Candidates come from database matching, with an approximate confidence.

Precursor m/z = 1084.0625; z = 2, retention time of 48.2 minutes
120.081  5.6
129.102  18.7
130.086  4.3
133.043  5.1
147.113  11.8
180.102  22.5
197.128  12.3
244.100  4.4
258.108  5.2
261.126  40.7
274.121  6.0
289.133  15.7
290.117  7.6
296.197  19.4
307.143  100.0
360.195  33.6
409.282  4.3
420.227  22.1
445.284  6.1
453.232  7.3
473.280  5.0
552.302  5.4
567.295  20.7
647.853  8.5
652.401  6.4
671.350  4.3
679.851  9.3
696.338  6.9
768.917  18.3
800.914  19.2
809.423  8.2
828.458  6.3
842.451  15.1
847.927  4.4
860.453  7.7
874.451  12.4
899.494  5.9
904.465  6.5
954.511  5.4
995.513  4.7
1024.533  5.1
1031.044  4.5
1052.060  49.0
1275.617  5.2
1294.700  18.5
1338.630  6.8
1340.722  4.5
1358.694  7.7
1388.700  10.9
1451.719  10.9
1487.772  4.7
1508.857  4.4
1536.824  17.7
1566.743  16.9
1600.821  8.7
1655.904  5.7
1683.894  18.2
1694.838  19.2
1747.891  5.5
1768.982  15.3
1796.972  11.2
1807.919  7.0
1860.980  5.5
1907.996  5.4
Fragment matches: 147.113 (y1); 307.143 (y2); 420.227 (y3); 567.295 (y4); 696.338 (y5); 809.423 (y6); 1338.630 (y10); 1451.719 (y11); 1566.743 (y12); 1694.838 (y13); 847.927 (y13 2+); 1807.919 (y14); 904.465 (y14 2+); 261.126 (b2); 360.195 (b3); 473.280 (b4); 1358.694 (b11); 679.851 (b11 2+); 1600.821 (b13); 800.914 (b13 2+); 1747.891 (b14); 874.451 (b14 2+); 1860.980 (b15); 129.102 (y1-H2O); 130.086 (y1-NH3); 289.133 (y2-H2O); 290.117 (y2-NH3); 197.128 (b2-CH4SO); 296.197 (b3-CH4SO); 409.282 (b4-CH4SO); 652.401 (b6-CH4SO); 1294.700 (b11-CH4SO); 1536.824 (b13-CH4SO); 1683.894 (b14-CH4SO); 1796.972 (b15-CH4SO); 445.284 (a4); 1052.060 (prec-CH4SO 2+); 274.121 (internal IC[+57.0215]); 120.081 (imm F); 133.043 (imm C(cam))
Possible identities:
1. IM[+15.9949]VIKDIEREDIEFIC[+57.0215]K - 99%
Formula: C95H159N23O30S2; Mass error: +1.8 ppm; Explained intensity: 77%; Backbone bonds with an ion: 12 of 16

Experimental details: The sample analysed here came from Homo sapiens. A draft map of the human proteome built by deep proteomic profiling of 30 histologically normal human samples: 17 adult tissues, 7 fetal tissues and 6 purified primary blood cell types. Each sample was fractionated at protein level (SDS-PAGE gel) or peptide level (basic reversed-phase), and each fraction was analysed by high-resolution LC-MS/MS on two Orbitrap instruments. Conditions of this sample: clinical group: histologically normal; time: fetal; material: heart; extract: basic reversed-phase peptide fractionation; method: basic reversed-phase fractionation, LTQ Orbitrap Elite; fraction: 10. The proteins were cleaved with trypsin. The method of fragmentation was HCD.